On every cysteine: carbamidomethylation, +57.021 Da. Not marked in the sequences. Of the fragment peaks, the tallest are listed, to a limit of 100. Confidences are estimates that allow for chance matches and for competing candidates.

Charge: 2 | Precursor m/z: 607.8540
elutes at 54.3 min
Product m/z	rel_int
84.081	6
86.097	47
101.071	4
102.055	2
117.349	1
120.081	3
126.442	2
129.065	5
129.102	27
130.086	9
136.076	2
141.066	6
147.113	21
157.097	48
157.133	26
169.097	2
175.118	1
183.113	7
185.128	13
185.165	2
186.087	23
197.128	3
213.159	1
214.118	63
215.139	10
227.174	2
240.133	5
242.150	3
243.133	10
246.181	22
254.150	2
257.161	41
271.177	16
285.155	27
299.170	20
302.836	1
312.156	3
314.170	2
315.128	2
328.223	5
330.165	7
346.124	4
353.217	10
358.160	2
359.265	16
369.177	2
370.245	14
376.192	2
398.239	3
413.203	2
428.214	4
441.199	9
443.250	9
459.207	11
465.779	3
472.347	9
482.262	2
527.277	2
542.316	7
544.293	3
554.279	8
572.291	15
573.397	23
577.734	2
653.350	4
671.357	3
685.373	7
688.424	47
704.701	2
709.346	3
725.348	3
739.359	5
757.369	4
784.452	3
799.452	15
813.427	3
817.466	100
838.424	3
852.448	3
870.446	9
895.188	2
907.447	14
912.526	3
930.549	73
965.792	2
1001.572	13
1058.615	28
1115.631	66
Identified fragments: 84.081 (imm K-NH3); 86.097 (imm L/I); 101.071 (int. GA-CO); 102.055 (imm E); 129.065 (int. GA); 129.102 (a2); 130.086 (y1-NH3); 147.113 (y1); 157.097 (b2); 157.133 (int. AL-CO); 185.128 (int. AL); 185.165 (int. LV-CO); 186.087 (int. GGA); 197.128 (int. TL-H2O); 213.159 (int. LV); 214.118 (b3); 215.139 (int. TL); 227.174 (int. LL); 242.150 (int. GAL); 243.133 (int. LE); 246.181 (y2); 257.161 (a4); 285.155 (b4); 299.170 (int. GGAL); 312.156 (int. DTL-H2O); 314.170 (int. ALE); 328.223 (int. TLL); 330.165 (int. DTL); 346.124 (int. EDT); 358.160 (int. LED); 359.265 (y3); 370.245 (a5); 398.239 (b5); 443.250 (int. DTLL); 459.207 (int. LEDT); 465.779 (y8++); 472.347 (y4); 527.277 (b6); 573.397 (y5); 688.424 (y6); 725.348 (b8-H2O); 799.452 (y7-H2O); 817.466 (y7); 838.424 (b9-H2O); 930.549 (y8); 1058.615 (y10); 1115.631 (y11)
Putative peptide: VGGALEDTLLVK (very high, 99%)
Calculated monoisotopic mass: 1213.6918 Da
Error: +1.4 ppm
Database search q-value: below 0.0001
Source protein: T-complex protein 1 subunit epsilon (SMACR_06155, A0A8S8ZFU0)
Location: 220-231
Species: Sordaria macrospora

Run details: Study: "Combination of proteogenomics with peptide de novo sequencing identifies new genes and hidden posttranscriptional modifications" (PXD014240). Sample origin: Sordaria macrospora. Digest: trypsin.